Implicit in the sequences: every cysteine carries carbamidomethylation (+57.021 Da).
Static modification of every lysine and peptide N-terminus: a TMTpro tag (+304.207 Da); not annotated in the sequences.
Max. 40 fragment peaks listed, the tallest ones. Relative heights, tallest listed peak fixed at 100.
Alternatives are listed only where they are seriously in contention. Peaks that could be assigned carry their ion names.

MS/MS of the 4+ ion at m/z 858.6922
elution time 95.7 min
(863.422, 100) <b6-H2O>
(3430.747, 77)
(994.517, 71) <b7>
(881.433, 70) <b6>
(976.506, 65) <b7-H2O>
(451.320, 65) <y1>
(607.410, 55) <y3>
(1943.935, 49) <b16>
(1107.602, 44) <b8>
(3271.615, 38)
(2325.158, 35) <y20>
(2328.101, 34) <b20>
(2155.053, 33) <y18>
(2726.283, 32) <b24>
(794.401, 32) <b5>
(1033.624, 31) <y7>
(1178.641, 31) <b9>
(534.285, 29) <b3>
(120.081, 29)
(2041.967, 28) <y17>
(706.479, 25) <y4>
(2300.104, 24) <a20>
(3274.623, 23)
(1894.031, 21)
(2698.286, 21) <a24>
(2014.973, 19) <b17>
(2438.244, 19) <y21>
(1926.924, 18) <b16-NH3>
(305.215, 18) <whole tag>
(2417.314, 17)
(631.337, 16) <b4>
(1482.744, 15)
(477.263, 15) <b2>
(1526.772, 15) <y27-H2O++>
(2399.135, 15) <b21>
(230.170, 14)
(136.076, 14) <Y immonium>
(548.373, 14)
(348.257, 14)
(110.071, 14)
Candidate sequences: {"GDGPYSLIAVINSAQDAPSEAPTEVGVK plus a calcium ion in place of two protons (+37.947 Da), site not determined": "high"}
From protein: Contactin-1 (Cntn1, Q63198)
Location: 793-820

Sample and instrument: The sample is from Rattus norvegicus. The peptides come from proteins digested with trypsin. These spectra were measured on Q Exactive HF.